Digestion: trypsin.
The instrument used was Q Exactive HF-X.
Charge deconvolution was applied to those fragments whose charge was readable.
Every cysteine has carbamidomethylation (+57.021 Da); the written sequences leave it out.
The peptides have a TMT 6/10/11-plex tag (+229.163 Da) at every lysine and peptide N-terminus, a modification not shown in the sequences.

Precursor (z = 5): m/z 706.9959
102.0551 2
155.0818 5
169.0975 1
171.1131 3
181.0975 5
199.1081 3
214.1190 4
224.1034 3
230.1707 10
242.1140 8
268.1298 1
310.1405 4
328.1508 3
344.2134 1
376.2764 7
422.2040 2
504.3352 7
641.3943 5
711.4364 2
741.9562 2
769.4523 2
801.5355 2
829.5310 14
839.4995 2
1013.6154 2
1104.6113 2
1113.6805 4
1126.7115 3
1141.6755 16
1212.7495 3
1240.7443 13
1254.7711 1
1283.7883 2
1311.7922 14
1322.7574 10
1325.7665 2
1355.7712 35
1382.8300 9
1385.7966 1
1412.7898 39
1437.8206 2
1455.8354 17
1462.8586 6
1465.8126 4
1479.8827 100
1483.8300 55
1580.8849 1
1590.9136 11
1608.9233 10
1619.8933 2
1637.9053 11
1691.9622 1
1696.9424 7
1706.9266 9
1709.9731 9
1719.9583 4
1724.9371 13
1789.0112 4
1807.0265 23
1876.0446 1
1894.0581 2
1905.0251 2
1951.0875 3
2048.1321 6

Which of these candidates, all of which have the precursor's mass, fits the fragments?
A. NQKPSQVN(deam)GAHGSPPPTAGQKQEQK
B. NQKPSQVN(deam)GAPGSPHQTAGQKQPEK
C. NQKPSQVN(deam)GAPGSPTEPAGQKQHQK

Answer: C
Tally of matched b and y ions: 11 for A, 17 for B and 26 for C.

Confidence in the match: 98%
Fragment matches:
m/z 1479.8827: y9
m/z 1483.8300: b10
m/z 1412.7898: b9
m/z 1355.7712: b8
m/z 1807.0265: y12
m/z 1455.8354: a10
m/z 1141.6755: b6
m/z 1311.7922: y7
m/z 829.5310: b3
m/z 1724.9371: b13
m/z 1240.7443: b7
m/z 1637.9053: b12
m/z 1590.9136: y10-H2O
m/z 230.1707: cleaved tag
m/z 1608.9233: y10
m/z 1709.9731: y11
m/z 1706.9266: b13-H2O
m/z 1382.8300: y8
m/z 242.1140: PGS internal
m/z 1696.9424: a13
m/z 504.3352: y2
m/z 376.2764: y1
m/z 1462.8586: y9-NH3
m/z 2048.1321: y15
m/z 181.0975: PT-H2O internal
m/z 155.0818: PG internal
m/z 641.3943: y3
m/z 310.1405: PTE-H2O internal
m/z 1789.0112: y12-H2O
m/z 1465.8126: b10-H2O
m/z 1113.6805: a6
m/z 171.1131: PT-CO internal
m/z 1126.7115: y5
m/z 1951.0875: y14
m/z 1212.7495: a7
m/z 224.1034: PGS-H2O internal
m/z 199.1081: PT internal
m/z 328.1508: PTE internal
m/z 1894.0581: y13
m/z 1013.6154: b5
m/z 102.0551: immonium E
m/z 801.5355: a3
m/z 1905.0251: b15-H2O
m/z 1619.8933: b12-H2O
m/z 711.4364: PAGQK internal
m/z 769.4523: y4
m/z 839.4995: PAGQKQ internal
m/z 1580.8849: b11
m/z 1691.9622: y11-H2O
m/z 344.2134: b1
m/z 1876.0446: y13-H2O
m/z 1254.7711: y6
m/z 169.0975: AP internal